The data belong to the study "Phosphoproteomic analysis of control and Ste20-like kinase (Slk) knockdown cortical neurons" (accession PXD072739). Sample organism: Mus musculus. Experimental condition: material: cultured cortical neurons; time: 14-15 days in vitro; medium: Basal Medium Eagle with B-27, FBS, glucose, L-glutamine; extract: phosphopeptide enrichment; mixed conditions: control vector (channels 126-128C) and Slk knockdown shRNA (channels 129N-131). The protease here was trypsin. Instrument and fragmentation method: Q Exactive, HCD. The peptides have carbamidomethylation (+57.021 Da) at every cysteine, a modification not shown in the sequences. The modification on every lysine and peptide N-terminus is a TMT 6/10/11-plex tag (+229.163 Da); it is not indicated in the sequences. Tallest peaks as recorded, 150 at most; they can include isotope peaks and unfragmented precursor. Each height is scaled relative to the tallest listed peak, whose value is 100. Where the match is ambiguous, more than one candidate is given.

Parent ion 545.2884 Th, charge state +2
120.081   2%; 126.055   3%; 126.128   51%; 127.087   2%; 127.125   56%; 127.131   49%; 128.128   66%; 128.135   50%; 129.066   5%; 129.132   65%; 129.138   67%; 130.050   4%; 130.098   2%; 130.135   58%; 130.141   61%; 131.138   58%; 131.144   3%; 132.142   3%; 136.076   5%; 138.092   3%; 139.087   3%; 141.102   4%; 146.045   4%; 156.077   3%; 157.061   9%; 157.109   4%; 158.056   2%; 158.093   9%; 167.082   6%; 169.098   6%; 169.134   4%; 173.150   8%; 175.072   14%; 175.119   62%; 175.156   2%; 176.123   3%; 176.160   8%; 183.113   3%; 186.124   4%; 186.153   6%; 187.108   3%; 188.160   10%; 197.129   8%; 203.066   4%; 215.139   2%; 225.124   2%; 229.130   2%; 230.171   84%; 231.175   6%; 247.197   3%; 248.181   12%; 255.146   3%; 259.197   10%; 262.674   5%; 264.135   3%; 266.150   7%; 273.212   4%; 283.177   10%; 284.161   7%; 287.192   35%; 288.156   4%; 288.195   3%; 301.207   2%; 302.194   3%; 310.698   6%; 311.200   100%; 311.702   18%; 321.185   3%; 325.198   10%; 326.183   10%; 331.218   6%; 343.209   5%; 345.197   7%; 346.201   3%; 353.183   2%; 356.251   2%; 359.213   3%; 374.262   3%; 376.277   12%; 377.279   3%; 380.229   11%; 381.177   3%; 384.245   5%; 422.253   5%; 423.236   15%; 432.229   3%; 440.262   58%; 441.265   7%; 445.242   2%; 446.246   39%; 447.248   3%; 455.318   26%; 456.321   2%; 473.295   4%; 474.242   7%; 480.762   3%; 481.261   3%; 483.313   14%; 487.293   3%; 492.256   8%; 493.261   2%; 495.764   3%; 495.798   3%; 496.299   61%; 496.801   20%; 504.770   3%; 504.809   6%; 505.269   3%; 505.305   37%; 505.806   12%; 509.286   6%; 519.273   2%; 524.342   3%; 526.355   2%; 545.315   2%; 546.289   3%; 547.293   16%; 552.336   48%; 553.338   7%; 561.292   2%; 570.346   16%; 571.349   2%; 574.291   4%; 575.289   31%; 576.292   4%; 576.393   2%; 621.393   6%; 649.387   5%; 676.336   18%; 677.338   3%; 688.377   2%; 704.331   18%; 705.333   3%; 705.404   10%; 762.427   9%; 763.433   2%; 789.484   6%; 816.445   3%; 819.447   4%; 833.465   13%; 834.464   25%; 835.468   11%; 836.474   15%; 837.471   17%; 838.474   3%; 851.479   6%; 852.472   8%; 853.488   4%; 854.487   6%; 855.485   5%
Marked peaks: 175.12 [y1 +R], 343.21 [y3 +PA], 440.26 [y4 +P], 287.19 [b1 +G], 384.25 [b2 +P], 483.31 [b3 +V], 157.11 [y1-H2O], 158.09 [y1-NH3], 229.13 [y2-NH3], 325.20 [y3-H2O], 326.18 [y3-NH3], 422.25 [y4-H2O], 423.24 [y4-NH3], 509.29 [y5-H3PO4], 255.15 [y5-H3PO4++], 705.40 [y7-H3PO4], 552.34 [b4-H3PO4], 649.39 [b5-H3PO4], 259.20 [a1], 356.25 [a2], 455.32 [a3], 496.30 [precursor-H3PO4++], 266.15 [PPA internal], 230.17 [cleaved tag], 126.13 [reporter], 127.13 [reporter], 127.13 [reporter], 128.13 [reporter], 128.14 [reporter], 129.13 [reporter], 129.14 [reporter], 130.14 [reporter], 130.14 [reporter], 131.14 [reporter], 131.14 [reporter], 132.14 [reporter M+1], 176.12 [y1 M+1], 231.18 [cleaved tag M+1], 288.20 [b1 M+1], 441.27 [y4 M+1], 456.32 [a3 M+1], 496.80 [precursor-H3PO4++ M+1], 553.34 [b4-H3PO4 M+1]
Call: GPVS[Phospho]PPAR (prob. 99%)
Chemical formula: C42[13C]4H78N12[15N]O15P
Precursor mass error: +3.7 ppm
Taxon: Mus musculus
Measured neutral mass: 1088.562 Da